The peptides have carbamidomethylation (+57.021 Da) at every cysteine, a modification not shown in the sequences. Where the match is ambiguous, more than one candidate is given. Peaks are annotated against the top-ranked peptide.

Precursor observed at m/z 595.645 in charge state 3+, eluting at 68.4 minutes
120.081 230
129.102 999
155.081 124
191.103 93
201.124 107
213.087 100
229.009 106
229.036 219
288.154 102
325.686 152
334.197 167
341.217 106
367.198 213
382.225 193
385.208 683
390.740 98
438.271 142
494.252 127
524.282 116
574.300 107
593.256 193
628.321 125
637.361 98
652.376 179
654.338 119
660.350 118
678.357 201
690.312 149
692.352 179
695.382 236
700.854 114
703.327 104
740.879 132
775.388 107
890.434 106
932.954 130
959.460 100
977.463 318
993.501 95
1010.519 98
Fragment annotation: none made
Ranked matches: no peptide assigned

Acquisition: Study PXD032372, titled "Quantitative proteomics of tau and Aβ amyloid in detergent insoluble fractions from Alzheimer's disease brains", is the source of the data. The sample under study is from Homo sapiens. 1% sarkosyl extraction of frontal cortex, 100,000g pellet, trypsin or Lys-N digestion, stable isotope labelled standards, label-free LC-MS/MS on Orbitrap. Sample conditions: material: frontal cortex; clinical group: Alzheimer's disease. Digestion was done with Lys-N. Acquired on Orbitrap Eclipse with HCD.